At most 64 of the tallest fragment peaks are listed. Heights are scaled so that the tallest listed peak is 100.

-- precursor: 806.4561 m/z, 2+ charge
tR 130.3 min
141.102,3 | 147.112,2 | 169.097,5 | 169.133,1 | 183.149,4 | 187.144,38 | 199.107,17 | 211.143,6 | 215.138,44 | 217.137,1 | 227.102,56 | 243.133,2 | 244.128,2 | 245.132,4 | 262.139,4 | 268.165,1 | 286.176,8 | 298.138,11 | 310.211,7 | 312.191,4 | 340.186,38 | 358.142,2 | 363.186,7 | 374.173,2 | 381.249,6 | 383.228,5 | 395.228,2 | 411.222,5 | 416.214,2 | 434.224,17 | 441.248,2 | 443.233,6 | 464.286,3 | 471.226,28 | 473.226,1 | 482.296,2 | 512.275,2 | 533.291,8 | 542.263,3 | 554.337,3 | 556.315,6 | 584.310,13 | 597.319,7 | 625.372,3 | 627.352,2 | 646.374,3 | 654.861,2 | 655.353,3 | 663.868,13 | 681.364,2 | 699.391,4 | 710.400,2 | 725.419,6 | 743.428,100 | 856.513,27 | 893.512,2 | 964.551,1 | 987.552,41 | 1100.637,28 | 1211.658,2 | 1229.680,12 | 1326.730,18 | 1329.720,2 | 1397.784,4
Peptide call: TLAPEIMIPLVATDK (confidence 0.99)
Formula: C73H126N16O22S | Intensity explained: 92% | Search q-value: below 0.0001 | Organism: Bdellovibrio bacteriovorus | Residues whose order the peaks leave open: T1-L2
Explained peaks:
141.102,3 internal-AP-CO | 147.112,2 y_1 | 169.097,5 internal-AP | 169.133,1 ? | 183.149,4 internal-IP-CO | 187.144,38 a_2 | 199.107,17 internal-PE-CO | 211.143,6 internal-IP | 215.138,44 b_2 | 217.137,1 internal-IM-CO | 227.102,56 internal-PE | 243.133,2 internal-EI | 244.128,2 y_2-H2O | 245.132,4 internal-IM | 262.139,4 y_2 | 268.165,1 b_3-H2O | 286.176,8 b_3 | 298.138,11 internal-APE | 310.211,7 internal-PLV | 312.191,4 ? | 340.186,38 internal-PEI | 358.142,2 ? | 363.186,7 y_3 | 374.173,2 internal-EIM | 381.249,6 internal-PLVA | 383.228,5 b_4 | 395.228,2 ? | 411.222,5 internal-LAPE | 416.214,2 y_4-H2O | 434.224,17 y_4 | 441.248,2 ? | 443.233,6 ? | 464.286,3 ? | 471.226,28 internal-PEIM | 473.226,1 ? | 482.296,2 internal-PLVAT | 512.275,2 b_5 | 533.291,8 y_5 | 542.263,3 ? | 554.337,3 ? | 556.315,6 ? | 584.310,13 internal-PEIMI | 597.319,7 internal-PLVATD | 625.372,3 ? | 627.352,2 ? | 646.374,3 y_6 | 654.861,2 y_12-H2O²⁺ | 655.353,3 y_12-NH3²⁺ | 663.868,13 y_12²⁺ | 681.364,2 internal-PEIMIP | 699.391,4 y_13²⁺ | 710.400,2 ? | 725.419,6 y_7-H2O | 743.428,100 y_7 | 856.513,27 y_8 | 893.512,2 ? | 964.551,1 ? | 987.552,41 y_9 | 1100.637,28 y_10 | 1211.658,2 y_11-H2O | 1229.680,12 y_11 | 1326.730,18 y_12 | 1329.720,2 ? | 1397.784,4 ?

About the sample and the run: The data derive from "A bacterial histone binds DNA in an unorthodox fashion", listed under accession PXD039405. Sample conditions: organism: Bdellovibrio bacteriovorus; material: cells; extract: whole cell extract; method: Q Exactive, HCD, 120 min gradient. Protease: trypsin. The fragmentation method was HCD.